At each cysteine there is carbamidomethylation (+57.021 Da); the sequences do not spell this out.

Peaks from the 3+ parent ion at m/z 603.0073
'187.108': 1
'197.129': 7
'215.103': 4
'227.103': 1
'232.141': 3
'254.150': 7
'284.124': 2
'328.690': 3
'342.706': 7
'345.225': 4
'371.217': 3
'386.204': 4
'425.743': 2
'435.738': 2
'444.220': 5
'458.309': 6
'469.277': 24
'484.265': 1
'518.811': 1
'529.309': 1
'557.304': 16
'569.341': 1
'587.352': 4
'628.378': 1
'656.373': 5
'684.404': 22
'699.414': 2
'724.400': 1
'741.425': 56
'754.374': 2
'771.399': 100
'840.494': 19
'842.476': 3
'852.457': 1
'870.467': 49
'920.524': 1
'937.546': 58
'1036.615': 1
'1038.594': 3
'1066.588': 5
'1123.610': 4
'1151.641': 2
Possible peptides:
* RTGEIVDVPVGPELLGR	near certain, 99%
PTMs: none; Calculated monoisotopic mass: 1805.9999 Da; Error: +0.1 ppm; Intensity explained: 99%; Backbone bonds with an ion: 12 of 16; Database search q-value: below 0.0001; Protein match: ATP synthase subunit alpha (CTHT_0073120, G0SHR7); Position in protein: 131-147; Order taken from the database: R1-E4, G16-R17
Fragment annotation: {"internal VD-CO": 187.108, "internal VP": 197.129, "internal VD": 215.103, "internal PE": 227.103, "y2": 232.141, "internal PVG": 254.150, "internal GPE": 284.124, "b6^2": 328.690, "y6^2": 342.706, "y3": 345.225, "y7^2": 371.217, "b7^2": 386.204, "b8^2": 435.738, "b4": 444.220, "y4": 458.309, "y9^2": 469.277, "b9^2": 484.265, "y10^2": 518.811, "a5": 529.309, "b5": 557.304, "y5-H2O": 569.341, "y5": 587.352, "a6": 628.378, "b6": 656.373, "y6": 684.404, "y7-NH3": 724.400, "y7": 741.425, "b7-NH3": 754.374, "b7": 771.399, "y8": 840.494, "a8": 842.476, "b8-H2O": 852.457, "b8": 870.467, "y9-NH3": 920.524, "y9": 937.546, "y10": 1036.615, "a10": 1038.594, "b10": 1066.588, "b11": 1123.610, "y11": 1151.641}

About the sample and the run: The sample was taken from Thermochaetoides thermophila. Conditions of this sample: material: purified mitochondrial complex I. Proteolytic enzyme: trypsin. Precursors were fragmented using HCD; instrument: Orbitrap Fusion Lumos.